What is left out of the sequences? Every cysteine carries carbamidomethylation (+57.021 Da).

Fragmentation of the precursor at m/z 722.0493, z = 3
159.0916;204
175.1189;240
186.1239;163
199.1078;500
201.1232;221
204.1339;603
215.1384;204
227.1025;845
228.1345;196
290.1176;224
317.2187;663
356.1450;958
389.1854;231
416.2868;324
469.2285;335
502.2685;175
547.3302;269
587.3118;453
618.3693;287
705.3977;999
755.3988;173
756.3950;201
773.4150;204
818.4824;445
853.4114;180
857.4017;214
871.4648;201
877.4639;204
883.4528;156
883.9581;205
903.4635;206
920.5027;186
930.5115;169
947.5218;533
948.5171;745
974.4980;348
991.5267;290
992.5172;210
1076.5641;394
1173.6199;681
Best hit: VKGTDK(carb)TFAPEEISAMVLGK - uncertain, 60%; or VK(carb)GTDKTFAPEEISAMVLGK - outside chance, 25%
Too few site-determining ions to place the modification firmly.
Annotated peaks (best match):
159.0916;204 "unassigned"
175.1189;240 "unassigned"
186.1239;163 "y2-H2O+"
199.1078;500 "internal PE-CO"
201.1232;221 "internal IS"
204.1339;603 "y2+"
215.1384;204 "unassigned"
227.1025;845 "internal PE"
228.1345;196 "unassigned"
290.1176;224 "internal SAM"
317.2187;663 "y3+"
356.1450;958 "internal PEE"
389.1854;231 "internal SAMV"
416.2868;324 "y4+"
469.2285;335 "internal PEEI"
502.2685;175 "unassigned"
547.3302;269 "y5+"
587.3118;453 "y11++"
618.3693;287 "y6+"
705.3977;999 "y7+"
755.3988;173 "b7-H2O+"
756.3950;201 "b7-NH3+"
773.4150;204 "b7+"
818.4824;445 "y8+"
853.4114;180 "unassigned"
857.4017;214 "unassigned"
871.4648;201 "unassigned"
877.4639;204 "unassigned"
883.4528;156 "unassigned"
883.9581;205 "unassigned"
903.4635;206 "b8-NH3+"
920.5027;186 "unassigned"
930.5115;169 "y9-NH3+"
947.5218;533 "y9+"
948.5171;745 "unassigned"
974.4980;348 "b9-NH3+"
991.5267;290 "b9+"
992.5172;210 "unassigned"
1076.5641;394 "y10+"
1173.6199;681 "y11+"

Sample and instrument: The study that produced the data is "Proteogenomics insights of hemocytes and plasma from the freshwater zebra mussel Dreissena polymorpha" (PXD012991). The sample was sourced from Dreissena polymorpha. Proteolysis was carried out with trypsin. The experiment used Q Exactive as its mass spectrometer.